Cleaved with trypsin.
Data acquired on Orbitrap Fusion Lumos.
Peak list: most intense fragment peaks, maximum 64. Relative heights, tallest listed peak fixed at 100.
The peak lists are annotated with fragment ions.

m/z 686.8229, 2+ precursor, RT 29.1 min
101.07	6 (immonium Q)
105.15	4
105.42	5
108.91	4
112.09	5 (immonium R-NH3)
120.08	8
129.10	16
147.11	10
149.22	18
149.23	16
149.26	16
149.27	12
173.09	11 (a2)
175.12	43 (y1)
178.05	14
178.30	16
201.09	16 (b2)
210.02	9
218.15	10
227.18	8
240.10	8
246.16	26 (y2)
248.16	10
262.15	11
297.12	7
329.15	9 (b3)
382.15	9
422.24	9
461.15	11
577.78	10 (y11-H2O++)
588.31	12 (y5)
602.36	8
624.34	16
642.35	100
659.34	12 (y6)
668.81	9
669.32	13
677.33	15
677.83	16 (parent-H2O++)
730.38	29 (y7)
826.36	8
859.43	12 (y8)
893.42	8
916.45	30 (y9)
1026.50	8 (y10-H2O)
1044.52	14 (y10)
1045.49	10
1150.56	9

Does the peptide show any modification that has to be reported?
Negative.

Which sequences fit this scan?
AEQQGEAALNDAR (99%)

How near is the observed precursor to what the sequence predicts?
Calculated m/z 686.8262 implies an error of -4.8 ppm.

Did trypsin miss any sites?
Missed sites: 0.

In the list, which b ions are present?
b2 and b3.

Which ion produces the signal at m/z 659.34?
Peak at m/z 659.34, assigned y6: the last 6 residues (ALNDAR), charge 1+.